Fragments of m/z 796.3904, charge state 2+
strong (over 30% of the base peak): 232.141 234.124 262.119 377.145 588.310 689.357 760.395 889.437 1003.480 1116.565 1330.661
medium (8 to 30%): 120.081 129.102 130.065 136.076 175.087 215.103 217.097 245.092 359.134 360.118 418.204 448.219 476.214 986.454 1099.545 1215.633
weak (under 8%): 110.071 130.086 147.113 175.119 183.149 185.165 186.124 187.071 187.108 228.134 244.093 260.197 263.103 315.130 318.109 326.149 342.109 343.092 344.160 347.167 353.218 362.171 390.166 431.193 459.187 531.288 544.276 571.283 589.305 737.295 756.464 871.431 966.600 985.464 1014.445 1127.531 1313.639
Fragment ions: y1 = 175.119, y2 = 347.167, y3 = 418.204, y4 = 531.288, y5 = 588.310, y6 = 689.357, y7 = 760.395, y8 = 889.437, y9 = 1003.480, y10 = 1116.565, y11 = 1215.633, y12 = 1330.661, b2 = 262.119, b3 = 377.145, b4 = 476.214, y8-H2O = 871.431, y9-H2O = 985.464, y10-NH3 = 1099.545, y12-NH3 = 1313.639, b2-NH3 = 245.092, b3-H2O = 359.134, b3-NH3 = 360.118, b4-NH3 = 459.187, b5-H2O = 571.283, b9-H2O = 986.454, a2 = 234.124, a4 = 448.219, internal DV-CO = 187.108, internal DV = 215.103, internal LN = 228.134, internal NE = 244.093, internal FD = 263.103, internal NEA = 315.130, internal FDV = 362.171, imm F = 120.081
Candidate: NFDVLNEATGLAD[Carbamidomethyl]R
How sure: 65%
Observed mass: 1590.766 Da

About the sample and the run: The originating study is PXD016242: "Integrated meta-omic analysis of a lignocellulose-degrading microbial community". A cellulose-degrading, methane-producing microbial consortium (SEM1b) enriched from a biogas reactor was grown on spruce cellulose and sampled over its life cycle at eight time points in triplicate flasks. Metaproteomics, with metatranscriptomics and metabolomics, was used to estimate absolute protein and RNA levels and protein-to-RNA ratios per population over time. Recorded for this sample: organism: SEM1b microbial consortium (Ruminiclostridium thermocellum, Coprothermobacter proteolyticus, Methanothermobacter thermautotrophicus and others); material: cells from culture; medium: spruce cellulose medium; time: 13 h. Digestion of the proteins employed trypsin. MS/MS on Q Exactive, fragmentation by HCD.